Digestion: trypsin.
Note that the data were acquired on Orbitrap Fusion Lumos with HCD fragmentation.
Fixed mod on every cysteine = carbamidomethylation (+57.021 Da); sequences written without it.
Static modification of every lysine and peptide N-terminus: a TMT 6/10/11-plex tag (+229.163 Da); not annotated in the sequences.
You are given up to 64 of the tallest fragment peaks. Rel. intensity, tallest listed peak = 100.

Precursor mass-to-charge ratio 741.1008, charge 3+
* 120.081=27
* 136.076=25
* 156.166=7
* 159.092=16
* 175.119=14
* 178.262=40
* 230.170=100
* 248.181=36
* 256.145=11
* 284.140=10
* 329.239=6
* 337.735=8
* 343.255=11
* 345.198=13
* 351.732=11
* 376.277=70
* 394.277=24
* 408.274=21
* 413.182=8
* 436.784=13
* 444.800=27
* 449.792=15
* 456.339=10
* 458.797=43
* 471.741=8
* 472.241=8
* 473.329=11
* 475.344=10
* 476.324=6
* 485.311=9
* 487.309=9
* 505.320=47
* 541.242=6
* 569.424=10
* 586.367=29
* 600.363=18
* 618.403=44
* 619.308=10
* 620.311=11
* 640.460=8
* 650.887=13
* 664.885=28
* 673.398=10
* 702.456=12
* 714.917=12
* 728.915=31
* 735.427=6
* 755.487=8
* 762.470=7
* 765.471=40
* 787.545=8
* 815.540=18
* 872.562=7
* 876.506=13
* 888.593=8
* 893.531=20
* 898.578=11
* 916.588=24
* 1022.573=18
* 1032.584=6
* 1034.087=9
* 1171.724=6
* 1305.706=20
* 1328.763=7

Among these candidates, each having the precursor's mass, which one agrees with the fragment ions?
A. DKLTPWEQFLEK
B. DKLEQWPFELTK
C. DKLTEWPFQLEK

Option A: DKLTPWEQFLEK.

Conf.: 0.99
Peaks accounted for: 230.17 cleaved tag; 376.28 y1; 505.32 y2; 618.40 y3; 458.80 b4^2; 765.47 y4; 728.92 b8^2; 664.89 b7^2; 120.08 F immonium; 916.59 b4; 408.27 b3^2; 1305.71 y8; 893.53 y5; 815.54 b3; 600.36 b6^2; 1022.57 y6; 159.09 W immonium; 449.79 b4-18^2; 345.20 b1; 876.51 y5-17; 702.46 b2; 256.15 int PW-28; 351.73 b2^2; 898.58 b4-18; 284.14 int PW; 487.31 y2-18; 787.55 a3; 888.59 a4; 413.18 int PWE; 1328.76 b7; 735.43 precursor-17^3; 541.24 int PWEQ